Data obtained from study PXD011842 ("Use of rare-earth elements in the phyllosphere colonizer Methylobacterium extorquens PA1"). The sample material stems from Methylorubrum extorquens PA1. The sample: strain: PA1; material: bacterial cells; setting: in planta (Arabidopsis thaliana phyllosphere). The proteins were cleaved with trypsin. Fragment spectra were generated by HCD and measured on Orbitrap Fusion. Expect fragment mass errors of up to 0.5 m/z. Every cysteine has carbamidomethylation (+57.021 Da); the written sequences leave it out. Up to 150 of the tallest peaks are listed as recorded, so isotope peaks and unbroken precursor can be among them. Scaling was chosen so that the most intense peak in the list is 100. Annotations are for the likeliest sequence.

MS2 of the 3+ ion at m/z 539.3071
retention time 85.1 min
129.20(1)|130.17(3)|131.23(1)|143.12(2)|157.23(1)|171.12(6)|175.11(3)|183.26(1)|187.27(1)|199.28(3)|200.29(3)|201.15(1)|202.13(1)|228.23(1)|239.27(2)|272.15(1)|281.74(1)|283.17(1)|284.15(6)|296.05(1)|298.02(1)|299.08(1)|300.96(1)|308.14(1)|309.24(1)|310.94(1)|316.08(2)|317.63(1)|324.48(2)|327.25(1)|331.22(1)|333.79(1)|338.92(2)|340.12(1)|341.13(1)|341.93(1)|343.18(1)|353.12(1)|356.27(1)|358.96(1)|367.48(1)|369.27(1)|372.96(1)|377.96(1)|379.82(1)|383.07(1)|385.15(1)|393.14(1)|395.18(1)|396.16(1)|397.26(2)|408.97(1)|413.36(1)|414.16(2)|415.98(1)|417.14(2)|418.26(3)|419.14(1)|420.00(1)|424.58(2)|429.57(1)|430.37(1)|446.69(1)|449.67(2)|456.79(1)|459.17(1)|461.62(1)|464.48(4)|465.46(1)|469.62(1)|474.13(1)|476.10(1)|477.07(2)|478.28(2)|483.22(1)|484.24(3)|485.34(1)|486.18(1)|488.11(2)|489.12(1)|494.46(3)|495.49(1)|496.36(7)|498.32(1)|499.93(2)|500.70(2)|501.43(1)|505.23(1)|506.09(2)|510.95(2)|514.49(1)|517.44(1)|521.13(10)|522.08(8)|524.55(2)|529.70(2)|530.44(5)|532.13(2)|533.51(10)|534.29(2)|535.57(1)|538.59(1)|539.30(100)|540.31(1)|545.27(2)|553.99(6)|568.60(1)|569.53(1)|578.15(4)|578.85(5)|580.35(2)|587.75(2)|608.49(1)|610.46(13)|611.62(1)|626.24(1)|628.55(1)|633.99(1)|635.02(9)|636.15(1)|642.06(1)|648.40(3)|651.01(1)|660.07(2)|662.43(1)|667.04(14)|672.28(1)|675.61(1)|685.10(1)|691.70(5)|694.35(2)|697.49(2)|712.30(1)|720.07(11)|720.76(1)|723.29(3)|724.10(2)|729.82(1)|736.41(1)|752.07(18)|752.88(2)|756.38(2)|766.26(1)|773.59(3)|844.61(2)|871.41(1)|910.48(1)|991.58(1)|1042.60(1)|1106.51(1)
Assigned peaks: a2 = 143.12, b2 = 171.12, y1 = 175.11, b3 = 284.15, b4 = 397.26, y3 = 417.14, y8^2 = 496.36, y4 = 532.13, precursor-H2O^3 = 533.51, y9^2 = 553.99, y10^2 = 610.46, y11^2 = 667.04, y12^2 = 723.29, y13^2 = 752.07, y6-NH3 = 756.38, y6 = 773.59, y7 = 844.61, y8 = 991.58, y9 = 1106.51
Suggested sequence: IGLLLDM[Oxidation]ALKDLER (near certain)
Modifications: oxidation on M7 | Elemental formula: C71H126N18O22S | Calculated monoisotopic mass: 1614.9015 Da | Precursor error: -1.2 ppm | Intensity explained: 24% | Backbone bonds with an ion: 11 of 13 | Source protein: DNA-directed RNA polymerase subunit beta' (rpoC, A9W8N9) | Organism: Methylorubrum extorquens